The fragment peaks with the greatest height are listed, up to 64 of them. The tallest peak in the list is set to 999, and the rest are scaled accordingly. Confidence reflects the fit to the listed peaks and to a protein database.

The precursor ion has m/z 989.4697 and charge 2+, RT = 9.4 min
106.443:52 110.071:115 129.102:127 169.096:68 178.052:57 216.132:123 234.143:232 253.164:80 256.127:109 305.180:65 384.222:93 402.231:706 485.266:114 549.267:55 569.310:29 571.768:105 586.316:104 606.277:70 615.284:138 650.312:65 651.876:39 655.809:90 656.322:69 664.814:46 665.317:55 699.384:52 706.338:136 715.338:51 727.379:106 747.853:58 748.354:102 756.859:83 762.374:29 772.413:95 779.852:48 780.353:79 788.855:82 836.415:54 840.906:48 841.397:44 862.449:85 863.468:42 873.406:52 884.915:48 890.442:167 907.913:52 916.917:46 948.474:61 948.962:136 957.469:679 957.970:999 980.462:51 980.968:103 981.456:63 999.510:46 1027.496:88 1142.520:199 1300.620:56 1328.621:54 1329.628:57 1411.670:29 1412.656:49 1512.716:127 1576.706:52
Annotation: p-CH4SO++ isotope 957.970; y4 402.231; p-CH4SO++ 957.469; y2 234.143; b10 1142.520; b8 890.442; b11++ 615.284; b13-H2O++ 706.338; y1-H2O 129.102; b14-CH4SO 1512.716; y2-H2O 216.132; immonium H 110.071; y5-CH4SO 485.266; int. PAS 256.127; b7 727.379; b10++ 571.768; y6-CH4SO 586.316; p-H2O++ isotope 980.968; y8-CH4SO 772.413; y4-H2O 384.222; b12-H2O++ 655.809; b9 1027.496; a8 862.449; b14++ 788.855; b2-NH3 253.164; b14-H2O++ isotope 780.353; b11-H2O++ 606.277; int. PA 169.096; y3 305.180; y6 650.312; b12 isotope 1329.628; a12 1300.620; b12++ isotope 665.317; y5 549.267; y8 836.415; b12 1328.621; b8-NH3 873.406; b17-NH3++ 907.913; a7 699.384; b14 1576.706; b13++ 715.338; p-H2O++ 980.462; b13-NH3 1412.656; b14-H2O++ 779.852; b12++ 664.814; a9 999.510; b13-H2O 1411.670; b5 569.310
Proposed peptide: LRNANSAYHDSVTM(+15.99)PASK
Probability: 99%
Mods: oxidation on M14 | Formula: C82H132N26O29S | Theoretical neutral mass: 1976.9374 Da | Mass error: -6.4 ppm | Intensity explained: 86% | Bond coverage: 11 of 17 | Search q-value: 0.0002 | Taxon: Streptomyces coelicolor | Measured neutral mass: 1976.925 Da

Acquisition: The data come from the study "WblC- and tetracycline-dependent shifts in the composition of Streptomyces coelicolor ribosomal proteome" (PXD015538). Sampled organism(s): Streptomyces coelicolor A3(2). enzyme=trypsin. The instrument in this experiment was Q Exactive; ions were fragmented by HCD.